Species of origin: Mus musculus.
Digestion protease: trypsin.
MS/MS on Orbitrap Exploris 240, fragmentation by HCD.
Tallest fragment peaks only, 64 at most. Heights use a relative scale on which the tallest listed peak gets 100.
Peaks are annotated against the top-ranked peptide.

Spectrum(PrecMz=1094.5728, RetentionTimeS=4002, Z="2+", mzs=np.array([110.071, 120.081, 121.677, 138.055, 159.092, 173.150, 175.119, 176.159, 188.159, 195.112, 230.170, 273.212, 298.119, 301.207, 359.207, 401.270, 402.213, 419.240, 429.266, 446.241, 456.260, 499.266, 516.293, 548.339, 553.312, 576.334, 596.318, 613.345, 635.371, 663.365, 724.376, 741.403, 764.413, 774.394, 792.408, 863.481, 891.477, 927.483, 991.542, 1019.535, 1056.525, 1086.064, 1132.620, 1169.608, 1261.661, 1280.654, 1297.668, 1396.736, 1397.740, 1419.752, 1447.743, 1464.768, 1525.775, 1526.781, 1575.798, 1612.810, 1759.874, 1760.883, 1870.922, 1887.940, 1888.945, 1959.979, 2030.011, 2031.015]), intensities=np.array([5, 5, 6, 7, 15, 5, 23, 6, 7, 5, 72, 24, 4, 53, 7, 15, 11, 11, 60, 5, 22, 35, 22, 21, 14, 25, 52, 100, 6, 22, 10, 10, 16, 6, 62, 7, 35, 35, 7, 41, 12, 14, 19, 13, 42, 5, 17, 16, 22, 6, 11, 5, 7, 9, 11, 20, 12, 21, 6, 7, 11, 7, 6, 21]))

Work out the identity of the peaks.
mz,ion
175.12,y1
419.24,y3
516.29,y4
613.35,y5
741.40,y6
927.48,y7
1056.53,y8
1169.61,y9
1297.67,y10
1396.74,y11
1525.78,y12
1612.81,y13
1759.87,y14
1887.94,y15
301.21,b1
429.27,b2
576.33,b3
663.37,b4
792.41,b5
891.48,b6
1019.54,b7
1132.62,b8
1261.66,b9
1447.74,b10
1575.80,b11
402.21,y3-17
499.27,y4-17
596.32,y5-17
724.38,y6-17
1870.92,y15-17
774.39,b5-18
273.21,a1
401.27,a2
548.34,a3
635.37,a4
764.41,a5
863.48,a6
991.54,a7
1419.75,a10
1086.06,p-17(2+)
195.11,internal PP
120.08,imm(F)
159.09,imm(W)
230.17,cleaved tag
1397.74,y11+i
1526.78,y12+i
1760.88,y14+i
1888.95,y15+i

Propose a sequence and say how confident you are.
[TMT6plex]-AQFSEVQLEWQPPPFR
ID confidence: almost certain, 99%